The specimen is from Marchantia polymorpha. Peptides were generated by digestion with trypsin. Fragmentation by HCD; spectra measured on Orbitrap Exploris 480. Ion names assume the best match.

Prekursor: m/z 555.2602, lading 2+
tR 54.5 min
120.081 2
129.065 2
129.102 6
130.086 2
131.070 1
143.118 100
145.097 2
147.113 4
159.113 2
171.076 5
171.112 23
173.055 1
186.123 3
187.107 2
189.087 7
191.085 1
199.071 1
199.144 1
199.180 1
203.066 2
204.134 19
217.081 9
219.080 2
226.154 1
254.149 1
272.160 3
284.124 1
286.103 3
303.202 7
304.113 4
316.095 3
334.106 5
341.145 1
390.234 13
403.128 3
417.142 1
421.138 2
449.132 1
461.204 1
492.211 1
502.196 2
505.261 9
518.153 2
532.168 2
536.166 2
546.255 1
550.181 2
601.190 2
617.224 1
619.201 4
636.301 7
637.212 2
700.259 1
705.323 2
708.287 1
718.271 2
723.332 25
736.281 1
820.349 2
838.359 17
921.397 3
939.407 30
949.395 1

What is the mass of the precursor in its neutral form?
Neutral mass = 2 × (m/z − 1.00728) = 1108.506 Da.

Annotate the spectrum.
147.113 (y1); 204.134 (y2); 303.202 (y3); 390.234 (y4); 505.261 (y5); 636.301 (y6); 723.332 (y7); 838.359 (y8); 939.407 (y9); 171.112 (b2); 272.160 (b3); 129.102 (y1-H2O); 130.086 (y1-NH3); 186.123 (y2-H2O); 187.107 (y2-NH3); 705.323 (y7-H2O); 820.349 (y8-H2O); 921.397 (y9-H2O); 461.204 (y9-H2O^2); 254.149 (b3-H2O); 143.118 (a2); 546.255 (parent-H2O^2); 189.087 (int TD-CO); 191.085 (int SM-CO); 199.071 (int TD-H2O); 203.066 (int DS); 217.081 (int TD); 219.080 (int SM); 286.103 (int TDS-H2O); 304.113 (int TDS); 316.095 (int DSM-H2O); 334.106 (int DSM); 421.138 (int SMDS); 449.132 (int DSMD)

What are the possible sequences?
GITDSMDSVGK (very high)

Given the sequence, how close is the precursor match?
Error in ppm: -1.1 (calculated m/z 555.2608).

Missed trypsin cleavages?
Missed sites: 0.